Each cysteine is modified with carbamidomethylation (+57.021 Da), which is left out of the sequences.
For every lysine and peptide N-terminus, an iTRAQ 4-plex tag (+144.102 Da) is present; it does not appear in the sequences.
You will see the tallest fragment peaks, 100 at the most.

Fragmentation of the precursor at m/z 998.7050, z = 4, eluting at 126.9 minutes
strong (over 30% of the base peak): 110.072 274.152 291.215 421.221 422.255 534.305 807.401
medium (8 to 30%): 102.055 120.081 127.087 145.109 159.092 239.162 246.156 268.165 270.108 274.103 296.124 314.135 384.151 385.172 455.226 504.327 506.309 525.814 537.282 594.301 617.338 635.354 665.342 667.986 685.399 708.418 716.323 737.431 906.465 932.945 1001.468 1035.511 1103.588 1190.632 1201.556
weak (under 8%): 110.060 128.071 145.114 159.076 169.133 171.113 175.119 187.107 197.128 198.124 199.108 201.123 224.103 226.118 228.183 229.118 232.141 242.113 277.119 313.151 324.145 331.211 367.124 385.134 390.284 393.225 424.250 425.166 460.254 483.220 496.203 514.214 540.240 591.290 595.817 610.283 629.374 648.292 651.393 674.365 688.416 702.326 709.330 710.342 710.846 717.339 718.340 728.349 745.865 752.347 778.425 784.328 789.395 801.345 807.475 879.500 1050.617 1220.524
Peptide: EFITGDVEPTDAESAWHS[Phospho]ENEEEDKLAGDMK - 0.95
Modified residues: phosphorylation on S18 | Molecular formula: C159[13C]9H256N40[15N]3O65PS | Calculated monoisotopic mass: 3990.7720 Da | Precursor error: +4.7 ppm | Matched intensity: 64% | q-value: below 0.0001 | Species: Mus musculus | Measured neutral mass: 3990.791 Da | Residues whose order the peaks leave open: G5-D6, P9-D24
Fragment ions: 102.055 E immonium, 110.072 H immonium, 120.081 F immonium, 145.109 intact tag, 159.076 int TG, 159.092 W immonium, 171.113 int PT-28, 199.108 int PT, 201.123 int VE-28, 229.118 int VE, 246.156 a1, 274.103 int TGD, 274.152 b1, 291.215 y1, 296.124 int PTD-18, 314.135 int PTD, 324.145 int WH, 385.172 int PTDA, 393.225 a2, 421.221 b2, 422.255 y2, 506.309 a3, 514.214 int PTDAE, 525.814 y7^2, 534.305 b3, 537.282 y3, 594.301 y4, 617.338 b4-18, 635.354 b4, 665.342 y5, 674.365 b5-18, 778.425 y6, 789.395 b6-18, 807.401 b6, 906.465 b7, 932.945 y14-98^2, 1001.468 y15-98^2, 1035.511 b8, 1050.617 y7

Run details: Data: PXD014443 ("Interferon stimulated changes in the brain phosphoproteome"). The biological material was derived from Mus musculus. Sample details: material: primary astrocytes; extract: singly phosphorylated peptides; fraction: 2. Protease: trypsin. The peptides were measured on Q Exactive.